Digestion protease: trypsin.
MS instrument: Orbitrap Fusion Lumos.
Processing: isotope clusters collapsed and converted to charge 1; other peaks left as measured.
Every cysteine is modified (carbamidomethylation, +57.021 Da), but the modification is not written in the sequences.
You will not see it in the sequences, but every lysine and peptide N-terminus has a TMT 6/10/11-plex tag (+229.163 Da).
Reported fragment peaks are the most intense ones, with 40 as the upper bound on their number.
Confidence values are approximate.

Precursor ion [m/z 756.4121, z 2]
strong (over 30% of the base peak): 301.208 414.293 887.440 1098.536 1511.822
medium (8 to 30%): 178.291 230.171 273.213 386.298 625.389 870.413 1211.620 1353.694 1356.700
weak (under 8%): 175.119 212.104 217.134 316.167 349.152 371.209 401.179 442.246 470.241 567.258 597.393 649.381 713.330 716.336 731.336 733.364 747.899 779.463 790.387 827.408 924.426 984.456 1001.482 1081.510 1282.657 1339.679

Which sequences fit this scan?
AIPNPGPFANER (confidence 99%)

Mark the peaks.
m/z 1098.536: y10
m/z 301.208: b1
m/z 1511.822: parent
m/z 887.440: y8
m/z 414.293: b2
m/z 230.171: whole tag
m/z 273.213: a1
m/z 386.298: a2
m/z 870.413: y8-NH3
m/z 625.389: b4
m/z 1211.620: y11
m/z 175.119: y1
m/z 1081.510: y10-NH3
m/z 779.463: b6
m/z 212.104: int PN
m/z 790.387: y7
m/z 733.364: y6
m/z 1001.482: y9
m/z 597.393: a4
m/z 984.456: y9-NH3
m/z 470.241: int PGPFA
m/z 401.179: y3-NH3
m/z 716.336: y6-NH3
m/z 747.899: parent-NH3++
m/z 316.167: int PFA